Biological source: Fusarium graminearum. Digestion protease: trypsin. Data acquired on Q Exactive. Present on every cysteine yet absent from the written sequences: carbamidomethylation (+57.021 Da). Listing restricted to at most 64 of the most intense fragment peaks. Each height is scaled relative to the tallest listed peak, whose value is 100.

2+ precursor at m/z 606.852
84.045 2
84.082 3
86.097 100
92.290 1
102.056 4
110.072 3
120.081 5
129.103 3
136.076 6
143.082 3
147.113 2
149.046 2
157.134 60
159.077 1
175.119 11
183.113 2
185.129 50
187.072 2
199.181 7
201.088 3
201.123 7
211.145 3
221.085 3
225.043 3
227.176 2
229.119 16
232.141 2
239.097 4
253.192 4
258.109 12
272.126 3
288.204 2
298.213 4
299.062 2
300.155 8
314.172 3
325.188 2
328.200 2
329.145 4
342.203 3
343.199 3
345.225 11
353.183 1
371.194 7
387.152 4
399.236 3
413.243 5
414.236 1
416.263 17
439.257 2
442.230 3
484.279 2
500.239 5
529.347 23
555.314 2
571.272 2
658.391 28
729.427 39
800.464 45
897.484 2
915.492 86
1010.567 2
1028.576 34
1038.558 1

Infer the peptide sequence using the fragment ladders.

Precursor at m/z 606.852 and 2+, hence neutral mass 1211.689 Da.

Here is the y series, read from the C-terminus and starting from water plus a proton (19.018):
y1 175.119: +156.101 = R
y2 288.204: +113.085 = L/I
y3 345.225: +57.021 = G
y4 416.263: +71.038 = A
y5 529.347: +113.084 = L/I
y6 658.391: +129.044 = E
y7 729.427: +71.036 = A
y8 800.464: +71.037 = A
y9 915.492: +115.028 = D
y10 1028.576: +113.084 = L/I
What remains between the final y ion and the whole peptide (MH+)? 184.12 = a mass that would fit A + L/I

With a proton (1.007) as the starting point, the b ladder from the N-terminus reads:
b2 185.129: +184.122 = a mass that would fit A + L/I
b3 298.213: +113.084 = L/I
b4 413.243: +115.030 = D
b5 484.279: +71.036 = A
b6 555.314: +71.035 = A

These singly charged ions give only part of the sequence: (184.122 Da)LDAAELAGLR. L stands for leucine or isoleucine, which have the same mass.

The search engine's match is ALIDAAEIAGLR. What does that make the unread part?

- AL: calculated 184.121, observed 184.122
The peptide's calculated mass is 1211.687 Da.

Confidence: 0.99
Fragment assignments: 84.05 imm(E-18) | 86.10 imm(L/I) | 102.06 imm(E) | 143.08 int AA | 157.13 a2 | 159.08 int DA-28 | 175.12 y1 | 185.13 b2 | 187.07 int DA | 199.18 int LI-28 | 201.09 int AE | 201.12 int ID-28 | 227.18 int LI | 229.12 int ID | 258.11 int DAA | 272.13 int AAE | 288.20 y2 | 298.21 b3 | 300.16 int IDA | 314.17 int AEI | 328.20 y3-17 | 342.20 int LID | 345.23 y3 | 371.19 int IDAA | 387.15 int DAAE | 399.24 y4-17 | 413.24 b4 | 416.26 y4 | 484.28 b5 | 529.35 y5 | 555.31 b6 | 658.39 y6 | 729.43 y7 | 800.46 y8 | 897.48 y9-18 | 915.49 y9 | 1010.57 y10-18 | 1028.58 y10